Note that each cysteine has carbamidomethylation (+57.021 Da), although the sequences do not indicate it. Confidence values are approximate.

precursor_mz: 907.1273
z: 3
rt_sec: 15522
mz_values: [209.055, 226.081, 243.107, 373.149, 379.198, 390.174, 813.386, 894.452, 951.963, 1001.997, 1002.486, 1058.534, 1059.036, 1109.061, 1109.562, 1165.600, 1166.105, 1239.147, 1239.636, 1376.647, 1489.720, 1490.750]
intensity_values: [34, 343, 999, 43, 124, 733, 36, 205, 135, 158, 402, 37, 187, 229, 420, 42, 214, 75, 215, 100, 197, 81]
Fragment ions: 379.20 = y3+ +TMK; 813.39 = y6+ +RYD; 1376.65 = y11+; 1489.72 = y12+ +L; 894.45 = y16++; 1002.00 = y18++ +TN; 1058.53 = y19++ +L; 1109.06 = y20++ +T; 1165.60 = y21++ +L; 1239.15 = y22++ +F; 243.11 = b2+ +NQ; 390.17 = b3+ +F; 226.08 = b2-NH3+; 373.15 = b3-NH3+; 1109.56 = y20++ iso1
Proposed peptide: NQFLTLTNGAGILTSIFDRYDTMK
Estimated probability: 0.90
Mass error: -3.2 ppm | Backbone bonds with an ion: 10 of 23 | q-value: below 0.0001 | From protein: Large ribosomal subunit assembly factor BipA (typA, Q88CY5) | Location: 453-476 | Residues the ladder does not order: N1-Q2, T7-N8, G9-I12, T14-D18, R19-D21, T22-K24

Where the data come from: Source organism: Pseudomonas putida KT2440. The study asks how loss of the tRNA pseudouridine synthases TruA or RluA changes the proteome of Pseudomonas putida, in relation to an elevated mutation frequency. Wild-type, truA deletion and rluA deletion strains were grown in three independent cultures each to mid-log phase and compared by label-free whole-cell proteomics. Sample conditions: strain: PaW85 (KT2440 isogenic); material: whole cells; genotype: rluA deletion; medium: M9 glucose + casamino acids; time: mid-log phase. The sample was digested using trypsin. The instrument was LTQ Orbitrap XL.